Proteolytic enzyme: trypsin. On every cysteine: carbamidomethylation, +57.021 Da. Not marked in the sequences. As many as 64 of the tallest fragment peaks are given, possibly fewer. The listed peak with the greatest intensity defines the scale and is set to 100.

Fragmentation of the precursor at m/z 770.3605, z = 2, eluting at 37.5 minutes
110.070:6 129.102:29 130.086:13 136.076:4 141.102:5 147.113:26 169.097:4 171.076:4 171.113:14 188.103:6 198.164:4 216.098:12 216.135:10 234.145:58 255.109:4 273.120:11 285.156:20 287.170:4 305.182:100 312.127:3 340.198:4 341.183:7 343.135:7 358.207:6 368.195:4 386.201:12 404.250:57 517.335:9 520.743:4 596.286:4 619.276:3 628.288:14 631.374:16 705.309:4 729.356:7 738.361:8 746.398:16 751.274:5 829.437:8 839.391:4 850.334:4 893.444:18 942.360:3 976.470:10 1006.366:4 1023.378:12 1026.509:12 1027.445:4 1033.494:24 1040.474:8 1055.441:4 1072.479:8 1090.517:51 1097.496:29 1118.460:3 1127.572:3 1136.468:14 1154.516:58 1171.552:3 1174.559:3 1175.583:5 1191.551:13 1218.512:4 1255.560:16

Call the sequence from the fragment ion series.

Since the precursor at m/z 770.3605 has charge 2+, its neutral mass is 1538.706 Da.

Stepping through the y ions from the C-terminus, beginning from water plus a proton (19.018):
y1 147.113: +128.095 = K
y2 234.145: +87.032 = S
y3 305.182: +71.037 = A
y4 404.250: +99.068 = V
y5 517.335: +113.085 = L/I
y6 631.374: +114.039 = N
y7 746.398: +115.024 = D
y8 893.444: +147.046 = M(+15.99)
y9 1040.474: +147.030 = M(+15.99)
y10 1097.496: +57.022 = G
y11 1154.516: +57.020 = G
y12 1255.560: +101.044 = T
From the last y ion to the intact peptide (MH+): 284.15 = tentatively Q + R, order unknown

The b series is read from the N-terminus and starts from a proton (1.007):
b2 171.113: +170.106 = tentatively A + V, or G + L/I, order unknown
b3 285.156: +114.043 = N
b4 386.201: +101.045 = T
b(n) 1023.378: +637.177 = an open gap
b(n) 1136.468: +113.090 = L/I

From these steps alone: {170.106}NTGGM(ox)M(ox)DNLVASK. I and L are not distinguished.

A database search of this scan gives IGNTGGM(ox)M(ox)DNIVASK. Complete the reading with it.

170.106 Da is IG, whose residues add up to 170.106.
Its calculated mass is 1538.707 Da, and the precursor gives 1538.706.

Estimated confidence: 0.99
Ions assigned: 129.102 [y1-H2O], 130.086 [y1-NH3], 147.113 [y1], 171.113 [b2], 188.103 [int NT-CO], 216.098 [int NT], 216.135 [y2-H2O], 234.145 [y2], 255.109 [int GNT-H2O], 273.120 [int GNT], 285.156 [b3], 287.170 [y3-H2O], 305.182 [y3], 358.207 [a4], 368.195 [b4-H2O], 386.201 [b4], 404.250 [y4], 517.335 [y5], 520.743 [y9++], 596.286 [y12-CH4SO++], 619.276 [y12-H2O++], 628.288 [y12++], 631.374 [y6], 705.309 [y14-NH3++], 738.361 [prec-CH4SO++], 746.398 [y7], 829.437 [y8-CH4SO], 893.444 [y8], 976.470 [y9-CH4SO], 1006.366 [b10-NH3], 1023.378 [b10], 1033.494 [y10-CH4SO], 1040.474 [y9], 1072.479 [b11-CH4SO], 1090.517 [y11-CH4SO], 1097.496 [y10], 1118.460 [b11-H2O], 1136.468 [b11], 1154.516 [y11], 1218.512 [b12-NH3], 1255.560 [y12]